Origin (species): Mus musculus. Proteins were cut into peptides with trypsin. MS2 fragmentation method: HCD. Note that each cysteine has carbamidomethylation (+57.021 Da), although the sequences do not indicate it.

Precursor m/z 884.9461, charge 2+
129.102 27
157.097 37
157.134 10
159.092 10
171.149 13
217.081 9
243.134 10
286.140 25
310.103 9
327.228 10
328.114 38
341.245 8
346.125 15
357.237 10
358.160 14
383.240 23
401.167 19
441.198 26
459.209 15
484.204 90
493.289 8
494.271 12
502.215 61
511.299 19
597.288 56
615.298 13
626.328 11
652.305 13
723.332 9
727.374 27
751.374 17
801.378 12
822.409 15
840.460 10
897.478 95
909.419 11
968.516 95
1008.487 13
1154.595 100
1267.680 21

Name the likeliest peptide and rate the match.
[Carbamyl]-LEDTLWAGLTDQHVK
Probability correct: 90%

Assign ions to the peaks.
383.240: y3+
511.299: y4+
626.328: y5+
727.374: y6+
840.460: y7+
897.478: y8+
968.516: y9+
1154.595: y10+
1267.680: y11+
157.097: b1+
286.140: b2+
401.167: b3+
502.215: b4+
615.298: b5+
801.378: b6+
493.289: y4-H2O+
494.271: y4-NH3+
484.204: b4-H2O+
597.288: b5-H2O+
129.102: a1+
217.081: DT internal
328.114: EDT-H2O internal
346.125: EDT internal
459.209: EDTL internal
159.092: immonium W

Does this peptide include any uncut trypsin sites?
Missed sites: 0.

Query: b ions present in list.
b1, b2, b3, b4, b5 and b6.

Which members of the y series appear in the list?
y3, y4, y5, y6, y7, y8, y9, y10 and y11.